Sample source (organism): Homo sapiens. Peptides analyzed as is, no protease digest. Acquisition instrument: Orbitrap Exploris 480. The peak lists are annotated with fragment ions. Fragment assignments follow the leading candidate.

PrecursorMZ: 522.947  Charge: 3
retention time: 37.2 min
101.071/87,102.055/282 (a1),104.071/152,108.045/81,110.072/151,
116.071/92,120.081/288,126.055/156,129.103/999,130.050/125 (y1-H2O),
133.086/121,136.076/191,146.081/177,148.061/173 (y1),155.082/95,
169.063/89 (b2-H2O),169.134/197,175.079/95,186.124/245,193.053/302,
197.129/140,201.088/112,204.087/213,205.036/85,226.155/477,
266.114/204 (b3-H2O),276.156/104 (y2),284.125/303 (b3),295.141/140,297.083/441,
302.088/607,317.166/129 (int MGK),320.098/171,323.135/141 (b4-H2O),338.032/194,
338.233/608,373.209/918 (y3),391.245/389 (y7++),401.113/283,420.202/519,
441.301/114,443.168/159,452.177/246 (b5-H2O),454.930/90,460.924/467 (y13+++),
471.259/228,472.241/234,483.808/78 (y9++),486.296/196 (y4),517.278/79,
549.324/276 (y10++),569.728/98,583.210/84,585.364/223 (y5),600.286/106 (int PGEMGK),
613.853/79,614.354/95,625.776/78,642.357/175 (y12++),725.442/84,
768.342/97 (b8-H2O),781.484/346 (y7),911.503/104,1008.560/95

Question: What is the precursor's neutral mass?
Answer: 1565.819 Da, the result of (m/z minus 1.00728) times 3.

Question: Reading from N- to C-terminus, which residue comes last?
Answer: Glutamate, symbol E.

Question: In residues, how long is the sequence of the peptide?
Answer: 15 residues.

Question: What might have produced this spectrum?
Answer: EGPGEMGKPVVIPKE
Assignment confidence: 99%